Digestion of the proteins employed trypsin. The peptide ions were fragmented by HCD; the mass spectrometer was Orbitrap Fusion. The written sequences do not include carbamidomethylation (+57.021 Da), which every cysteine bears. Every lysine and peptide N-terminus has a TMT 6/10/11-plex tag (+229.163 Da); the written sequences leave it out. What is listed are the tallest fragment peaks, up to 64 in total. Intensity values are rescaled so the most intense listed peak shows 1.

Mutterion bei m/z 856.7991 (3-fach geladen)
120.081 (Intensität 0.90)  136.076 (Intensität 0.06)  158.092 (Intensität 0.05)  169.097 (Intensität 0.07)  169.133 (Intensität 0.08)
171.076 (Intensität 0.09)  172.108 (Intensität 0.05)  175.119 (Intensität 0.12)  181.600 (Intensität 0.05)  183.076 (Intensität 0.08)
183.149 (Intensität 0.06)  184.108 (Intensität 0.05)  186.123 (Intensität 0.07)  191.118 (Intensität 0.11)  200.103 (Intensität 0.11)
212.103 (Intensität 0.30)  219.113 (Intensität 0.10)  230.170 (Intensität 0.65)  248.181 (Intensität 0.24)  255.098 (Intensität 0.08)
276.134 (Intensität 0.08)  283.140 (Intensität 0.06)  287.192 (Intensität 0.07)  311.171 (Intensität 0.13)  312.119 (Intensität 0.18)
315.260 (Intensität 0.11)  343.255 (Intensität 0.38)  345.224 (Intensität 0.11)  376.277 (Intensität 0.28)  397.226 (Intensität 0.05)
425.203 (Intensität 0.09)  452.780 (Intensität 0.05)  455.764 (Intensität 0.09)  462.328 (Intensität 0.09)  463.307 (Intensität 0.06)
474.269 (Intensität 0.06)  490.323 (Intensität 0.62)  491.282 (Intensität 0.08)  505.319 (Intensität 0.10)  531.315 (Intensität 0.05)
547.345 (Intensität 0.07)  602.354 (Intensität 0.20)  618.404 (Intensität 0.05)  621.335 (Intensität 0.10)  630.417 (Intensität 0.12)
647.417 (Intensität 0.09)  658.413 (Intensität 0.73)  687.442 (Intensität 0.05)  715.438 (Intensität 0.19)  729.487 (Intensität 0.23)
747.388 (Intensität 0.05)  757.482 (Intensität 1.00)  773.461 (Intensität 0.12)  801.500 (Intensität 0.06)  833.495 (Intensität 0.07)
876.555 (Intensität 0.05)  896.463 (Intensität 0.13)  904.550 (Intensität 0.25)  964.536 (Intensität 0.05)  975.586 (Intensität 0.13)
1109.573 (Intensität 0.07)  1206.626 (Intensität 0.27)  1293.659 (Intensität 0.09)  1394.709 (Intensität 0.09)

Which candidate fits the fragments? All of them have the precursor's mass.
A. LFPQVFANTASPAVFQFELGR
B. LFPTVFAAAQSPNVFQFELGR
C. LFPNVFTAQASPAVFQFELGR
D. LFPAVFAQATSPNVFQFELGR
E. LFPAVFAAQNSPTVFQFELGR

D
Matching the b and y ions to the spectrum gives 9 for A, 11 for B, 8 for C, 16 for D and 13 for E.

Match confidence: 99%
Interpreted peaks: 120.081 immonium F; 158.092 y1-NH3; 169.097 PA internal; 172.108 AQ-CO internal; 175.119 y1; 184.108 PN-CO internal; 191.118 FA-CO internal; 200.103 AQ internal; 212.103 PN internal; 219.113 FA internal; 230.170 intact tag; 276.134 FQ internal; 311.171 y5++; 315.260 a1; 343.255 b1; 345.224 y3; 462.328 a2; 474.269 y4; 490.323 b2; 621.335 y5; 630.417 a4; 658.413 b4; 729.487 a5; 757.482 b5; 876.555 a6; 896.463 y7; 904.550 b6; 975.586 b7; 1109.573 y9; 1206.626 y10; 1293.659 y11; 1394.709 y12
Probably mixed in: IGMAIPAMAIPPVIMNTLEK [z=3] - 376.277 y1; 505.319 y2; 531.315 b3; 602.354 b4; 618.404 y3; 715.438 b5; 833.495 y5; 964.536 y6